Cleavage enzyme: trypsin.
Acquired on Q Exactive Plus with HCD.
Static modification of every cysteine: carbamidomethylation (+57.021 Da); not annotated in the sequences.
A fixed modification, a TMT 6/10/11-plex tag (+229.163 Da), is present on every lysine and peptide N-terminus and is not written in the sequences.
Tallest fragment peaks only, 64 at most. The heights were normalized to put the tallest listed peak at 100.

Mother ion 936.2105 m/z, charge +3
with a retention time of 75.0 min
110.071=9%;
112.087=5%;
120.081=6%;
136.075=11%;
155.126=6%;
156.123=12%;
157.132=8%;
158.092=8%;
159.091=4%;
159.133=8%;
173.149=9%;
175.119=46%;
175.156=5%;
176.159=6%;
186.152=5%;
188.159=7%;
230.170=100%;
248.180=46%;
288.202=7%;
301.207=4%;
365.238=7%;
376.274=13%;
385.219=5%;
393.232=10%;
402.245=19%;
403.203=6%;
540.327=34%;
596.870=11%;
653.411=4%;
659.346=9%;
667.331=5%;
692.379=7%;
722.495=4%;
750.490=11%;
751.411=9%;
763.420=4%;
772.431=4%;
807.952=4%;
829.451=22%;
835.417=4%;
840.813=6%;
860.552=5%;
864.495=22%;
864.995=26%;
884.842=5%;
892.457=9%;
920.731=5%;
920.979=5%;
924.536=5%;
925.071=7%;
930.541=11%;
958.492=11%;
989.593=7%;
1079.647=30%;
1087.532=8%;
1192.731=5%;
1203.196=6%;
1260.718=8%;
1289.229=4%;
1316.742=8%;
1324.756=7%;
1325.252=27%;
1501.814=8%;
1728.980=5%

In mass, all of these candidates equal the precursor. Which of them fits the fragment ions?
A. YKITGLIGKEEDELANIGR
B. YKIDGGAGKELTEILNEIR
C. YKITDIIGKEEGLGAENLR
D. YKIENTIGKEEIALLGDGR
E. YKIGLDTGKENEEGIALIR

C.

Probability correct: 99%
Fragment assignments: 112.087 imm R-NH3, 136.075 imm Y, 158.092 y1-NH3, 175.119 y1, 230.170 whole tag, 288.202 y2, 365.238 a1, 385.219 y3-NH3, 393.232 b1, 402.245 y3, 540.327 b5++, 596.870 b6++, 653.411 b7++, 659.346 y6, 722.495 a2, 750.490 b2, 751.411 y12++, 772.431 y7, 807.952 y13++, 829.451 y8, 860.552 b9++, 864.495 y14++, 864.995 y14++ M+1, 925.071 b10++, 930.541 parent-NH3+++, 958.492 y9, 989.593 b11++, 1079.647 b5, 1087.532 y10, 1192.731 b6, 1203.196 b16++, 1501.814 y12